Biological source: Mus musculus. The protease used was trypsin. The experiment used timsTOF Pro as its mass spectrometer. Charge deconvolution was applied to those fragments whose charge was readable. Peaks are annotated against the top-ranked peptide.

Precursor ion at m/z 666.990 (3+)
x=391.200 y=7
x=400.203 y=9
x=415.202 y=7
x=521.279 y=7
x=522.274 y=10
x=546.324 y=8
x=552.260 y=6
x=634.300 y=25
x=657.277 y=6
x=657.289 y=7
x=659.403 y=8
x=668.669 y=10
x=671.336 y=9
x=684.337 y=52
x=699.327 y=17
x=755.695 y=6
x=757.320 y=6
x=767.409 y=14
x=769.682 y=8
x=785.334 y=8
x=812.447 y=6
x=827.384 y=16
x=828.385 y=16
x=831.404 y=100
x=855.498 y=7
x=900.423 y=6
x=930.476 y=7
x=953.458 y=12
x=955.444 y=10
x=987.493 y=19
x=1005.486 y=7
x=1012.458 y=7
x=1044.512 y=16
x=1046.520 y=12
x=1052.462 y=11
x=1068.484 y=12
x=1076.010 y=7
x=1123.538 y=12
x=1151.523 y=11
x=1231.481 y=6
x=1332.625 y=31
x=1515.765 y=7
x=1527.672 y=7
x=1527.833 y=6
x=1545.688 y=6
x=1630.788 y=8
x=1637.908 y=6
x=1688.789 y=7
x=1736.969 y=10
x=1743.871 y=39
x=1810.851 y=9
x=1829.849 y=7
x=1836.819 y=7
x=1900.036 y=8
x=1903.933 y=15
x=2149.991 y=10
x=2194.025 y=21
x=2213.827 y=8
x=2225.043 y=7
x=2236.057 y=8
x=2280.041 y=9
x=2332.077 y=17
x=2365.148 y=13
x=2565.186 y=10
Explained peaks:
  521.28 y4
  552.26 b5
  657.28 int(PHM(ox)FQ)
  671.34 a6
  684.34 y5
  699.33 b6
  767.41 y6-CH4SO
  785.33 int(PHM(ox)FQQ)
  827.38 b7
  828.39 b7 isotope
  831.40 y6
  930.48 y7
  955.44 b8
  987.49 y8
  1005.49 b10-CH4SO
  1012.46 b9
  1044.51 y9
  1052.46 b10-NH3
  1151.52 b11-NH3
  1688.79 b15-NH3
Ranking: {"GLPHM(ox)FQQGGVFYNIM(ox)K": "99%"}
Monoisotopic mass: 1997.9492 Da | Bond coverage: 9 of 16 | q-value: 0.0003 | From protein: Deubiquitinating protein VCPIP1 (Vcpip1, Q8CDG3) | Location: 912-928 | Taxon: Mus musculus